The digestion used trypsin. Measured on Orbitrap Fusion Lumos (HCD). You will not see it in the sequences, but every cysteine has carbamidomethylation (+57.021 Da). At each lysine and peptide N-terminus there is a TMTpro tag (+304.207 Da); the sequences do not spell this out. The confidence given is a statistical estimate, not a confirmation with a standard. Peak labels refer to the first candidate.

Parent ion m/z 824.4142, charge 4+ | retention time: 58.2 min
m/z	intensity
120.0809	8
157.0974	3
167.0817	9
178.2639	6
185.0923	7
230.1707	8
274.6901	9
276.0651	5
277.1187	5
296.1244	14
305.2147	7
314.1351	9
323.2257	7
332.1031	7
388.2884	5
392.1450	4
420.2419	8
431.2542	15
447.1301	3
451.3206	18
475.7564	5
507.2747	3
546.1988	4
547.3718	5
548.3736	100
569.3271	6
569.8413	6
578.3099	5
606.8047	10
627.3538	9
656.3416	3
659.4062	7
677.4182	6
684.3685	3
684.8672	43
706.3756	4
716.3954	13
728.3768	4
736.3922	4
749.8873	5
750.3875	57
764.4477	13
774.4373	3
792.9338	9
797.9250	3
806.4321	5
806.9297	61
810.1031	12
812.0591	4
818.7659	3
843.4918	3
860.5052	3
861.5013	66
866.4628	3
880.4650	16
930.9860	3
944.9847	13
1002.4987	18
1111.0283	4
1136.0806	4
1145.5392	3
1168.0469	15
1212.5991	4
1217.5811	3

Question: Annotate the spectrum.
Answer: 451.3206 y1, 548.3736 y2, 274.6901 y2²⁺, 677.4182 y3, 764.4477 y4, 861.5013 y5, 431.2542 y5²⁺, 420.2419 b1, 507.2747 b2, 578.3099 b3, 706.3756 b4, 569.8413 b5²⁺, 627.3538 b6²⁺, 684.8672 b7²⁺, 750.3875 b8²⁺, 806.9297 b9²⁺, 880.4650 b10²⁺, 944.9847 b11²⁺, 1002.4987 b12²⁺, 1111.0283 b14²⁺, 1168.0469 b15²⁺, 1217.5811 b16²⁺, 659.4062 y3-H2O, 843.4918 y5-H2O, 797.9250 b9-H2O²⁺, 157.0974 internal PS-CO, 167.0817 internal PS-H2O, 185.0923 internal PS, 276.0651 internal DC, 277.1187 internal FE, 296.1244 internal PSE-H2O, 314.1351 internal PSE, 332.1031 internal CGN, 392.1450 internal FED, 447.1301 internal DCGN, 120.0809 imm(F), 305.2147 intact tag

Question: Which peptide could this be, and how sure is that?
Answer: DSAQKDDMIFEDCGNVPSEPK
Estimated confidence: 0.90

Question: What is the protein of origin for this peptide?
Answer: Sodium/potassium-transporting ATPase subunit beta-1 (Atp1b1, P14094), residues 114 to 134.

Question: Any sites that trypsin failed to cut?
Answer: Cleavage did not occur after K5; the total is 1.